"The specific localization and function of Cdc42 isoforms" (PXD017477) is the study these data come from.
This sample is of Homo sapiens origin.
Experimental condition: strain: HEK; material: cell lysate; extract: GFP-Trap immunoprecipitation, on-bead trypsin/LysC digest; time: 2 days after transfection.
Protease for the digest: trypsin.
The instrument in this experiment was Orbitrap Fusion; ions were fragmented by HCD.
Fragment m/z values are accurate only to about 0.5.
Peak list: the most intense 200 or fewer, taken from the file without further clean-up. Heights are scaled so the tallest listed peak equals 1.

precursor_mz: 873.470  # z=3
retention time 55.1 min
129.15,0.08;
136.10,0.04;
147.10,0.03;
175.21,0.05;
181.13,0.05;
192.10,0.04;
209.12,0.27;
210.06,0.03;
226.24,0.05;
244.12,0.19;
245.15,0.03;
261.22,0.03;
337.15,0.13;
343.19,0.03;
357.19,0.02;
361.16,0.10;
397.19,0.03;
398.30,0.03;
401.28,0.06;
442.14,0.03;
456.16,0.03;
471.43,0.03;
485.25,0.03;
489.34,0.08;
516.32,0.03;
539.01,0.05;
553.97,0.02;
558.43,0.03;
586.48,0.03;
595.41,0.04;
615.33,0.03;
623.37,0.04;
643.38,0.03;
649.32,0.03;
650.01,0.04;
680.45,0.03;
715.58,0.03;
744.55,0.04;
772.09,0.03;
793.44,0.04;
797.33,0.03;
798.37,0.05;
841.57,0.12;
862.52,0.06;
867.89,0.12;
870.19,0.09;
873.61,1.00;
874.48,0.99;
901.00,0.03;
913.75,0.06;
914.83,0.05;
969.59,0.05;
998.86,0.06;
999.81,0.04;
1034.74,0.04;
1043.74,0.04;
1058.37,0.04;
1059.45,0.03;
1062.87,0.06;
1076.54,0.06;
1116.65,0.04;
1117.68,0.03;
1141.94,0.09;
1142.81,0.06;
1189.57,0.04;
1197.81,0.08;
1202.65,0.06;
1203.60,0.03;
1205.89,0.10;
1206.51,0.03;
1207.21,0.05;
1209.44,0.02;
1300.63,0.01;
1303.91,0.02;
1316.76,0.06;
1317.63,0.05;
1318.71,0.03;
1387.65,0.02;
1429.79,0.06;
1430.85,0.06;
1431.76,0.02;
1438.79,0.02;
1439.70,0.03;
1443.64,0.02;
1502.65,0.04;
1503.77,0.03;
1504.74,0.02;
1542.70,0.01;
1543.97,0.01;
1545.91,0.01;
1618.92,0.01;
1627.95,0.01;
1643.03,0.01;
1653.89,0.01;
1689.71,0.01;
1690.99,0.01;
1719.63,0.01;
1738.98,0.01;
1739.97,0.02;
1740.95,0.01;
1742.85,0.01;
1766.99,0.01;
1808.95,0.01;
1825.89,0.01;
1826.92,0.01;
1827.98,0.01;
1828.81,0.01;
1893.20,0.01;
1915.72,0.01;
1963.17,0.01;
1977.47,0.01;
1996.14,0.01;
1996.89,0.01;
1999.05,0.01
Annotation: 175.21 y1 +R | 401.28 y3 +IL | 516.32 y4 +D | 615.33 y5 +V | 744.55 y6 +E | 558.43 y10^2 | 1202.65 y11 +S | 1316.76 y12 +N | 1429.79 y13 +L | 715.58 y13^2 | 1738.98 y16 +PVI | 870.19 y16^2 | 1825.89 y17 +S | 913.75 y17^2 | 1996.14 y19 +GI | 998.86 y19^2 | 1062.87 y21^2 +GA | 1141.94 y23^2 +GT | 1205.89 y24^2 +Q | 209.12 b2 +AH | 337.15 b3 +Q | 623.37 b7 | 680.45 b8 +G | 793.44 b9 +I | 397.19 b9^2 | 489.34 b11^2 +SP | 1076.54 b12 +V | 539.01 b12^2 | 1189.57 b13 +I | 595.41 b13^2 | 862.52 b10-H2O | 586.48 b13-H2O^2 | 181.13 a2 | 1203.60 y11 13C | 1317.63 y12 13C | 1430.85 y13 13C | 1826.92 y17 13C
Match: AHQGTGAGISPVILNSGEGKEVDILR (confidence 0.99)
Molecular formula: C112H188N34O38 | Calculated mass: 2617.3824 Da | Backbone bonds with an ion: 18 of 25 | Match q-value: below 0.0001